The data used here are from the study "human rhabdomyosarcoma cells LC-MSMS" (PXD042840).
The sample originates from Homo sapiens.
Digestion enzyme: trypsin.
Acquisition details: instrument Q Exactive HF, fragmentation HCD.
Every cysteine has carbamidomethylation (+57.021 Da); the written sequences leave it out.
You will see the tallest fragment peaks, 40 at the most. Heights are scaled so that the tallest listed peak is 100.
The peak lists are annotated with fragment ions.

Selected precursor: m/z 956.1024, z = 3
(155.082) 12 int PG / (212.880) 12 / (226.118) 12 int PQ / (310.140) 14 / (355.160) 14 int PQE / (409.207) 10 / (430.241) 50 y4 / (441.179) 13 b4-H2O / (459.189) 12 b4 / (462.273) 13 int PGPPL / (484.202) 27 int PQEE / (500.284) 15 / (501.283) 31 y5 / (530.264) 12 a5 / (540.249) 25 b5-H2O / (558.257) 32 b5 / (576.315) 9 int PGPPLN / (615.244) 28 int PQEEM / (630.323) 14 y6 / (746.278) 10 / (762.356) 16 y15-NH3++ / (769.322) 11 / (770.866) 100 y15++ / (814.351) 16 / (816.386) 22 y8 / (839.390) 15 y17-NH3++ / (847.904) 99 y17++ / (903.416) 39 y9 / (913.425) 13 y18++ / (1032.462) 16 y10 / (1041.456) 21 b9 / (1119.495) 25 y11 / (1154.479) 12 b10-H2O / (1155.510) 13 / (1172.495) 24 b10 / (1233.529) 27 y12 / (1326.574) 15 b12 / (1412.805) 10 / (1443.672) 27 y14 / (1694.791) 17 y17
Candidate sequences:
- MPETVPQEEMPGPPLNSESGEEAPTGR - 99%
Modifications: none | Cleavages seen: 14 of 26 | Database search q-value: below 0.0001 | Measured neutral mass: 2865.285 Da | Residues whose order the peaks leave open: M1-T4, P6-E9, P11-G12, P14-L15, G20-E21, P24-R27